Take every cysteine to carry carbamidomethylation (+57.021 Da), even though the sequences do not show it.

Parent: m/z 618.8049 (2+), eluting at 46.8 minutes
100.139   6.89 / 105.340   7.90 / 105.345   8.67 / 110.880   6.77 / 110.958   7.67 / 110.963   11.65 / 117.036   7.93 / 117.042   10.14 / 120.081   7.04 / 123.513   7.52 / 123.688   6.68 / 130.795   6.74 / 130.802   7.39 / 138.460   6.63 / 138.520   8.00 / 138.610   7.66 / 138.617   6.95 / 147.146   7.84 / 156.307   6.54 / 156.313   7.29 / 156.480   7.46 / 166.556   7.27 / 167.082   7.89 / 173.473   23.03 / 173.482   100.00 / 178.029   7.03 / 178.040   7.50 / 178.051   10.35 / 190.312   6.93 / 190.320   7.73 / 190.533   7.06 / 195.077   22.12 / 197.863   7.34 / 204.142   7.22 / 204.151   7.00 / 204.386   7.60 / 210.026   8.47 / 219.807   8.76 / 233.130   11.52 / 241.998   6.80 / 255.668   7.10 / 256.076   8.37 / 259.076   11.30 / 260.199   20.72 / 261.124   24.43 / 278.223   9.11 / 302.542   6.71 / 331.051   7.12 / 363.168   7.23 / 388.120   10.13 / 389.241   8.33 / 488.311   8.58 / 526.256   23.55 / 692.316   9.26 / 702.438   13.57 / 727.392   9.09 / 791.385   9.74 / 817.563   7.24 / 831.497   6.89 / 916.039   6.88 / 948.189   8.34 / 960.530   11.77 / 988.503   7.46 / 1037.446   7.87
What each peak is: [(260.20, "y2 +LK"), (389.24, "y3 +E"), (488.31, "y4 +V"), (702.44, "y6 +TL"), (960.53, "y8 +EE"), (259.08, "b2-H2O"), (388.12, "b3-H2O")]
First choice: EM[+15.9949]EETLVELK
Est. probability: 90%
Other candidates: -
Molecular formula: C52H89N11O21S
Calculated monoisotopic mass: 1235.5955 Da
Precursor mass error: -0.2 ppm
Matched intensity: 12%
Bond coverage: 5 of 9
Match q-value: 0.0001
Protein: Phage shock protein A (pspA, Q726W8)
Residues: 35-44
Taxon: Nitratidesulfovibrio vulgaris
Measured neutral mass: 1235.595 Da
Order not shown by the fragments: E1-M2, T5-L6, L9-K10

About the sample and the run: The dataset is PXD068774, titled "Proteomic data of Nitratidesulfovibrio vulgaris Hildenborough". Sampled organism(s): Nitratidesulfovibrio vulgaris str. Hildenborough. Sample conditions: strain: Hildenborough DSM 644; material: whole cell pellet; treatment: no sulfamethoxazole; dose: 0 µM; medium: hydrogen, acetate, sulfate; time: day 31, late stationary phase; extract: tryptic digest of crude extract. The protease here was trypsin. MS/MS on Orbitrap Fusion, fragmentation by HCD.